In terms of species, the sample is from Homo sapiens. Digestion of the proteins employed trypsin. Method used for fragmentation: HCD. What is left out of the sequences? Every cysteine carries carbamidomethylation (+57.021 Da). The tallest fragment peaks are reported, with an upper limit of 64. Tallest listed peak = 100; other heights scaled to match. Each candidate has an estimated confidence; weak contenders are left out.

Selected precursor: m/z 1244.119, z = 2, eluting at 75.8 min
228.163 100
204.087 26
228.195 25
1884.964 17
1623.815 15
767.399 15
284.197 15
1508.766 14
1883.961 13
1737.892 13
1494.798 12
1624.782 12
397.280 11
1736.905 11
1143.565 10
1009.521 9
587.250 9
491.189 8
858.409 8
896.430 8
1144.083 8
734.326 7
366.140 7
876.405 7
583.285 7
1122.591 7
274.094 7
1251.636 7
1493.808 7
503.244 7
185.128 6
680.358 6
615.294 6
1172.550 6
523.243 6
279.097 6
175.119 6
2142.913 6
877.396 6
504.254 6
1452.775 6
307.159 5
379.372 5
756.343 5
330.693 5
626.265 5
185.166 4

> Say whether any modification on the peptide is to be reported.
Yes. The peptide carries the following: oxidation on M2.

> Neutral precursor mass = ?
2486.223 Da, i.e. (m/z − 1.00728) × 2.

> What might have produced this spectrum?
1. TM[Oxidation]GNALFLDGSLELLESFSADIK - very high

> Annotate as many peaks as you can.
b5 = 491.189, b6-17 = 587.250, y6 = 680.358, b7-17 = 734.326, y7 = 767.399, y8 = 896.430, y9 = 1009.521, y10 = 1122.591, y11 = 1251.636, y14 = 1508.766, y15 = 1623.815, y16 = 1736.905, y17 = 1883.961, y17 13C = 1884.964

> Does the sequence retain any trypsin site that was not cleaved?
None were missed.